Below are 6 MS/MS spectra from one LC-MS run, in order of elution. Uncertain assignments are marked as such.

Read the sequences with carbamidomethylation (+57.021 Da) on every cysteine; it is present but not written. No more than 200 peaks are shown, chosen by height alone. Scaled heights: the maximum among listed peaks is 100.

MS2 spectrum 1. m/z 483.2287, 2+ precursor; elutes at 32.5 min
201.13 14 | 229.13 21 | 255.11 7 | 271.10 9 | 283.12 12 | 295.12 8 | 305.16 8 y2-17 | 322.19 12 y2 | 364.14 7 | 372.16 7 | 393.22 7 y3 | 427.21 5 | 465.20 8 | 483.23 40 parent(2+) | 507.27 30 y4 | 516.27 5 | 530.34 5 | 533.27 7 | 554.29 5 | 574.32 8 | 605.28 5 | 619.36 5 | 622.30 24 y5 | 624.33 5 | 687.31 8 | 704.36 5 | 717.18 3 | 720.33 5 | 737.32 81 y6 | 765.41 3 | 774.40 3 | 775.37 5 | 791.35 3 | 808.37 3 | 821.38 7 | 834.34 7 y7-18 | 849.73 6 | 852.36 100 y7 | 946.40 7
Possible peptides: {"LDDDNAFR": "98%"}
Modifications: none | Calculated monoisotopic mass: 964.4250 Da | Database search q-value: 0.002

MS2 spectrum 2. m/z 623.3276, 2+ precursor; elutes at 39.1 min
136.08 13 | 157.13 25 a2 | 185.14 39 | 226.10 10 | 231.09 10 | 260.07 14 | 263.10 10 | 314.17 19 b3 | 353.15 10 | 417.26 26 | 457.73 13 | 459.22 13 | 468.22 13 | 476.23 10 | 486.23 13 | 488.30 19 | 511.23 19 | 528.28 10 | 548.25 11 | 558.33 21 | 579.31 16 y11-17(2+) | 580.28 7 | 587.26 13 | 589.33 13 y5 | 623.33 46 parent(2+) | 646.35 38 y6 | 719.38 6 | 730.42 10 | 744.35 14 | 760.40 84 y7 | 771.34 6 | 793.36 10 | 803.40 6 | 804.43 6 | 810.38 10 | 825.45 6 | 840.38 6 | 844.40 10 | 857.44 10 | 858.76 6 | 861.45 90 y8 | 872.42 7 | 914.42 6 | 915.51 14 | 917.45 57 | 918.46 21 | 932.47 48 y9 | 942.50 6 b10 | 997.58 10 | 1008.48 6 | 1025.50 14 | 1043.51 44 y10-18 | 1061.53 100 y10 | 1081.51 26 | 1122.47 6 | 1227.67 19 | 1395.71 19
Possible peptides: {"ALEATNGTALER": "98%"}
Modifications: none | Calculated monoisotopic mass: 1244.6361 Da | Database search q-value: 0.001

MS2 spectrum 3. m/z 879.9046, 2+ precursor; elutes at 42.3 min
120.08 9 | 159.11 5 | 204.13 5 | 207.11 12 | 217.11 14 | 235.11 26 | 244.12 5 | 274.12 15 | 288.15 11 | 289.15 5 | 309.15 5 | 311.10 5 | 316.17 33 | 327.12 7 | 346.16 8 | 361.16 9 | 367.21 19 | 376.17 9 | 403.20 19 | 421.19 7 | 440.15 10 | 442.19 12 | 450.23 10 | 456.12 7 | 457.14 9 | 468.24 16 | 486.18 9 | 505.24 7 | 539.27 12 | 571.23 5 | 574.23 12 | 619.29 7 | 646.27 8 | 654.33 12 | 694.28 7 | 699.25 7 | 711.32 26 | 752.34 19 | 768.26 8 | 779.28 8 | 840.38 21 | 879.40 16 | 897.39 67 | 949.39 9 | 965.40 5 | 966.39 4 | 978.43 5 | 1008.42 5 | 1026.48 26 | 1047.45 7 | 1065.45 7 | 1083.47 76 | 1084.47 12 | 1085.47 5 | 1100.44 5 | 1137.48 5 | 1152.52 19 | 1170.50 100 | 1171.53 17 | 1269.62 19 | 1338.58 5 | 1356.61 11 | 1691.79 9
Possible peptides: no confident match

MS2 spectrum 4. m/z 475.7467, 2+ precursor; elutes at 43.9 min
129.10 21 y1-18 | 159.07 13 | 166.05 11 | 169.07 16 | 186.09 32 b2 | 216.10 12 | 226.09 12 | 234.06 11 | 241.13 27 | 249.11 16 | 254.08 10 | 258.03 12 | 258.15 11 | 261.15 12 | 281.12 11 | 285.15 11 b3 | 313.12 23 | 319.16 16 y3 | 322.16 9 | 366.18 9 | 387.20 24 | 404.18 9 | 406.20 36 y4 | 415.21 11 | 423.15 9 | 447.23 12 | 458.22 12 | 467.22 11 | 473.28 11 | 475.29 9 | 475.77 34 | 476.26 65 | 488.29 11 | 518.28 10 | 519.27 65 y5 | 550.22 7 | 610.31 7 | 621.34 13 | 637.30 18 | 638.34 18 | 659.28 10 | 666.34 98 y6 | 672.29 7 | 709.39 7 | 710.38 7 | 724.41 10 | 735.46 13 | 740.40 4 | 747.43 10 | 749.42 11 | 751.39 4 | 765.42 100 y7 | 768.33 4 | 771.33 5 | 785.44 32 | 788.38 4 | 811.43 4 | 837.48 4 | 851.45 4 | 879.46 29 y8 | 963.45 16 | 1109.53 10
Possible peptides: {"ANVFLSGDK": "90%"}
Modifications: none | Calculated monoisotopic mass: 949.4869 Da | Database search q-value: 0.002

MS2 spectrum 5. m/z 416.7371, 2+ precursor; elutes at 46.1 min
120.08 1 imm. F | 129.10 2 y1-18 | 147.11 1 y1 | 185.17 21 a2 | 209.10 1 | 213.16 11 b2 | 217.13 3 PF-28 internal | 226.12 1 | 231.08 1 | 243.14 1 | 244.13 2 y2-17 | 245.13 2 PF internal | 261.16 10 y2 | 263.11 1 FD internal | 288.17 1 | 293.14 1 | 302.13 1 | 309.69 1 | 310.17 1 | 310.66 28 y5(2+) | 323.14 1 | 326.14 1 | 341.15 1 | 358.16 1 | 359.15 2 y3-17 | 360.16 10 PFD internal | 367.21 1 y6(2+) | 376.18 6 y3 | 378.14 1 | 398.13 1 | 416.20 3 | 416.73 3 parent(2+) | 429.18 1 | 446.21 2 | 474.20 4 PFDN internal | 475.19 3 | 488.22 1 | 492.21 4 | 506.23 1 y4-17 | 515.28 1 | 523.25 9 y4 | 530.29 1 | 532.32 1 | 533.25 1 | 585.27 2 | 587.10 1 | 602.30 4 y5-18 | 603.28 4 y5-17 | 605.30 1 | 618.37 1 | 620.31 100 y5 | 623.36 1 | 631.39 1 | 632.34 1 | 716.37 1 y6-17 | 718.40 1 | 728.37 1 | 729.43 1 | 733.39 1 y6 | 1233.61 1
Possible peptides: {"VIPFDNK": "85%"}
Modifications: none | Calculated monoisotopic mass: 831.4491 Da | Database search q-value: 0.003

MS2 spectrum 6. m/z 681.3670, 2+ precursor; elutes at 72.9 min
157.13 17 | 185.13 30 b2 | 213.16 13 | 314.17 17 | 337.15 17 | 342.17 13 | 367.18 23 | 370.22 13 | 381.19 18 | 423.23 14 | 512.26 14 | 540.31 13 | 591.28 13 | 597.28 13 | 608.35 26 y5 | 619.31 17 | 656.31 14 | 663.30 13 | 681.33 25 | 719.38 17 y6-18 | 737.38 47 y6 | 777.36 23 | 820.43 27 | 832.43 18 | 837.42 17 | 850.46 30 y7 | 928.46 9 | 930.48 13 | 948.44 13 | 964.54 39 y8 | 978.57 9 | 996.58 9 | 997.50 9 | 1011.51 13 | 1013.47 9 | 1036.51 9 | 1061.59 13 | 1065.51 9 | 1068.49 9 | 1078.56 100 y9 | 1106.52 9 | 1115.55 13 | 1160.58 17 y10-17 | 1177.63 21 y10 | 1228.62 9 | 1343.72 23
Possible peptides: {"ALVNNLEANYLK": "60%"}

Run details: Organism: Arabidopsis thaliana. Samples loaded on concentrator gel, in-gel trypsin digestion (Bruker Proteineer); nanoLC on BEH C18 column, 150 min gradient; TripleTOF 5600, positive ESI, information-dependent acquisition. Proteins were digested with trypsin. Acquisition was done on TripleTOF 5600.